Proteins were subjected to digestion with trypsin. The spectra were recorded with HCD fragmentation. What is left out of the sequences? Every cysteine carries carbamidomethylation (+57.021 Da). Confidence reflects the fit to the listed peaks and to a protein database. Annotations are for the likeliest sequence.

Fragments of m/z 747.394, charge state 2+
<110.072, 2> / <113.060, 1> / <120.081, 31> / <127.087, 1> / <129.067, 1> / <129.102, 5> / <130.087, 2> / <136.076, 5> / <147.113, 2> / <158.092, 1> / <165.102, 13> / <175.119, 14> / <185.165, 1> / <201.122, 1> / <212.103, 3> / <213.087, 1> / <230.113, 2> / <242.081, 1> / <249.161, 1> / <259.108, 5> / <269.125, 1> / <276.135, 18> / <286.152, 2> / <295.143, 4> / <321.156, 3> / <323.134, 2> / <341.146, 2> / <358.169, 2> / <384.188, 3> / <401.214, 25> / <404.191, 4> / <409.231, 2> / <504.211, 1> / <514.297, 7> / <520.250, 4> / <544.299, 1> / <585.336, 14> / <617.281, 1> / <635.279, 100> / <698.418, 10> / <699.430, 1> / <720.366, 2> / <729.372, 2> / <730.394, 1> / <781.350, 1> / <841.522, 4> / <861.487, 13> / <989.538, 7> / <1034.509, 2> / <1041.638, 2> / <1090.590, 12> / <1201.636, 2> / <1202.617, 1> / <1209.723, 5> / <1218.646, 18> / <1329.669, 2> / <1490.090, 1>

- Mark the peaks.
  175.119 y1
401.214 y3
514.297 y4
585.336 y5
698.418 y6
861.487 y7
989.538 y8
1090.590 y9
1218.646 y10
276.135 b2
404.191 b3
158.092 y1-NH3
286.152 y2-H2O
384.188 y3-NH3
1201.636 y10-NH3
1329.669 y11-NH3
259.108 b2-NH3
212.103 internal QT-H2O
230.113 internal QT
120.081 F immonium
136.076 Y immonium

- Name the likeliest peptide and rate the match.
  FQQTQYLALPER
Match confidence: secure

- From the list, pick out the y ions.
  y1, y3, y4, y5, y6, y7, y8, y9 and y10.

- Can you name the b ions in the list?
  b2 and b3.

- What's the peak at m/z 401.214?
  Ion: y3. m/z: 401.214. Corresponds to the last 3 residues (PER), charge 1+.